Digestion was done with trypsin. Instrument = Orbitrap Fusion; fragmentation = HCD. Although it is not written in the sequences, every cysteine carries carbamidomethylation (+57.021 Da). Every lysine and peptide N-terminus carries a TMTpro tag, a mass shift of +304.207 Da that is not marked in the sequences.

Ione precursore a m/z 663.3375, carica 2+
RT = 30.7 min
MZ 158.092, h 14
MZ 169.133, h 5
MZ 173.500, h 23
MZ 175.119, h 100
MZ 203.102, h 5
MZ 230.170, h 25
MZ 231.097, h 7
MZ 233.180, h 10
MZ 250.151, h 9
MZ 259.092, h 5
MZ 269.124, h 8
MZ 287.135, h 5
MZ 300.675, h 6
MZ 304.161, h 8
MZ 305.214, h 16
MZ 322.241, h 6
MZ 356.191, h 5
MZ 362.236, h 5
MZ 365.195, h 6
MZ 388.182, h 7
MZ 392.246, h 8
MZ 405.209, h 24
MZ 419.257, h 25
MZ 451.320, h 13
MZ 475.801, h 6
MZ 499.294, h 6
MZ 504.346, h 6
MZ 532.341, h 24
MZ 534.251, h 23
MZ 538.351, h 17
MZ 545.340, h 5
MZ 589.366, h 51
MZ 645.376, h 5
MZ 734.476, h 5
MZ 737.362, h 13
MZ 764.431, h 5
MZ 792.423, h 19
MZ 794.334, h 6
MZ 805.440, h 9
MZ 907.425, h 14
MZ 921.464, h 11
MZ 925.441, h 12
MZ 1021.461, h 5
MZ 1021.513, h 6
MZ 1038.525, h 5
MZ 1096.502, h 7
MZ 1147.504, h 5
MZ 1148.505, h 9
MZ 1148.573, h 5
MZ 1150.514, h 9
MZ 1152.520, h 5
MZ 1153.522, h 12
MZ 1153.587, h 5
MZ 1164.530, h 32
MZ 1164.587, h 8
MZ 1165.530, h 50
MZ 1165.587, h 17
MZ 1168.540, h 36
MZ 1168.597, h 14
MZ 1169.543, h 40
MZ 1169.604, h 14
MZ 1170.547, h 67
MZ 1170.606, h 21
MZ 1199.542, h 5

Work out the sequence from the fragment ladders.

Taking the precursor at m/z 663.3375 with its charge of 2+, we get a neutral mass of 1324.660 Da.

y series, reading in from the C-terminus, initial value water plus a proton (19.018):
y1 175.119: +156.101 = R
y2 304.161: +129.042 = E
y3 405.209: +101.048 = T
y4 534.251: +129.042 = E
y6 794.334: +260.083 = tentatively E + M, order unknown
y7 907.425: +113.091 = L/I
From the last y ion up to MH+: 418.24 = N with the terminal +304.21

Series: b; read from: N-terminus; start: a proton (1.007):
b1 419.257: +418.250 = N with the terminal +304.21
b2 532.341: +113.084 = L/I
b4 792.423: +260.082 = tentatively E + M, order unknown
b5 921.464: +129.041 = E
Beyond the last b ion, up to the whole peptide (MH+, less water): 386.19 = a gap, not read here

Sequence with mass gaps: NL{260.082}ETER. I and L are not distinguished.

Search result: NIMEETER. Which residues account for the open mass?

- ME: calculated 260.083, observed 260.082
Peptide mass: 1324.662 Da (calculated).

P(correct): 99%
Peak labels: 175.119: y1, 419.257: b1, 532.341: b2, 405.209: y3, 534.251: y4, 792.423: b4, 305.214: intact tag, 158.092: y1-NH3, 907.425: y7, 921.464: b5, 304.161: y2, 388.182: y3-NH3, 504.346: a2, 794.334: y6, 645.376: b3-H2O, 287.135: y2-NH3, 764.431: a4
Likely interfering peptide: SETDTSLIR (2+, m/z 663.37): 589.366: y5, 737.362: b4, 805.440: y7, 925.441: b6, 1038.525: b7